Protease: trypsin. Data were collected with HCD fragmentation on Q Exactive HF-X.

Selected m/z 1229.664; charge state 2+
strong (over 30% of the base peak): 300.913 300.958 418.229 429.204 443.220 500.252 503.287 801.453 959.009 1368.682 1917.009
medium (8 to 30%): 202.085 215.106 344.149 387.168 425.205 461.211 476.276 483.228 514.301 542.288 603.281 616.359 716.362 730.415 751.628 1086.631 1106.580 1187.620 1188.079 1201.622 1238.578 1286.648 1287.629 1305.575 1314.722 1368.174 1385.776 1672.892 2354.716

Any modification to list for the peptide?
The answer is yes: deamidation on N20.

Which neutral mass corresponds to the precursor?
Neutral mass = 2 × (m/z − 1.00728) = 2457.313 Da.

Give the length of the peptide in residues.
24 residues.

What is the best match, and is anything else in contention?
VDIDVPFTDAAIDTAIANLN(deam)GAIK
Estimated probability: 0.85

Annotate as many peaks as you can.
215.106 b2+, 344.149 internal DID, 425.205 b4-H2O+, 443.220 b4+, 503.287 y5+, 542.288 b5+, 603.281 internal PFTDAA, 730.415 y7+, 801.453 y8+, 959.009 y19++, 1086.631 y11+, 1314.722 y13+, 1385.776 y14+, 1672.892 y17+, 1917.009 y19+

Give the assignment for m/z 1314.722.
The ion y13+ accounts for m/z 1314.722: the last 13 residues (IDTAIANLNGAIK), charge 1+.